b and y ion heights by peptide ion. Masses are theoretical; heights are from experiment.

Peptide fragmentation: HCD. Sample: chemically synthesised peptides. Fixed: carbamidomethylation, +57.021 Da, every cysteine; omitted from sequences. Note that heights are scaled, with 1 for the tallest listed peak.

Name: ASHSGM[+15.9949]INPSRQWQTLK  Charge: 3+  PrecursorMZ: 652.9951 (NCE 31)
147.11: 0.91 (y1); 159.08: 0.32 (b2); 260.20: 0.47 (y2); 296.14: 0.58 (b3); 361.24: 0.26 (y3);
383.17: 0.30 (b4); 407.68: 0.05 (b8^2); 572.32: 0.20 (y9^2); 641.80: 0.11 (b12^2); 685.88: 0.07 (y11^2);
700.31: 0.06 (b7); 734.84: 0.07 (b13^2); 787.91: 0.46 (y13^2); 798.87: 0.18 (b14^2); 831.43: 1.00 (y14^2);
849.39: 0.10 (b15^2); 899.95: 0.09 (y15^2); 1143.63: 0.20 (y9)

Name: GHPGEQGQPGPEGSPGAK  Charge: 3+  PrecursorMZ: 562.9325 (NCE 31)
147.11: 0.04 (y1); 195.09: 0.10 (b2); 303.64: 0.04 (b6^2); 332.15: 0.09 (b7^2); 371.69: 0.28 (y8^2);
396.18: 0.11 (b8^2); 400.20: 0.03 (y9^2); 448.73: 1.00 (y10^2); 473.21: 0.04 (b10^2); 478.20: 0.06 (b5);
516.28: 0.11 (y6); 606.26: 0.12 (b6); 645.32: 0.07 (y7); 663.28: 0.11 (b7); 742.37: 0.33 (y8);
791.34: 0.44 (b8); 799.39: 0.22 (y9); 896.45: 0.48 (y10); 945.42: 0.07 (b10)

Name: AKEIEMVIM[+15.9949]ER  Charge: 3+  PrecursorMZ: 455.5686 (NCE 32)
175.12: 0.35 (y1); 200.14: 0.15 (b2); 282.64: 0.13 (y4^2); 304.16: 0.17 (y2); 329.18: 0.13 (b3);
332.18: 0.02 (y5^2); 442.27: 0.12 (b4); 451.20: 0.54 (y3); 564.28: 1.00 (y4); 571.31: 0.27 (b5);
663.35: 0.29 (y5); 702.35: 0.32 (b6); 794.39: 0.07 (y6); 801.42: 0.10 (b7)

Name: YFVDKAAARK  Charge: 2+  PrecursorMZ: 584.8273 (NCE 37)
147.11: 0.64 (y1); 311.14: 0.91 (b2); 322.71: 0.19 (y6^2); 374.25: 0.09 (y3); 380.23: 0.22 (y7^2);
410.21: 0.06 (b3); 429.76: 0.20 (y8^2); 445.29: 0.20 (y4); 503.30: 0.33 (y9^2); 511.77: 0.06 (b9^2);
516.33: 0.89 (y5); 644.42: 0.71 (y6); 759.45: 1.00 (y7); 858.52: 0.84 (y8); 1005.58: 0.12 (y9)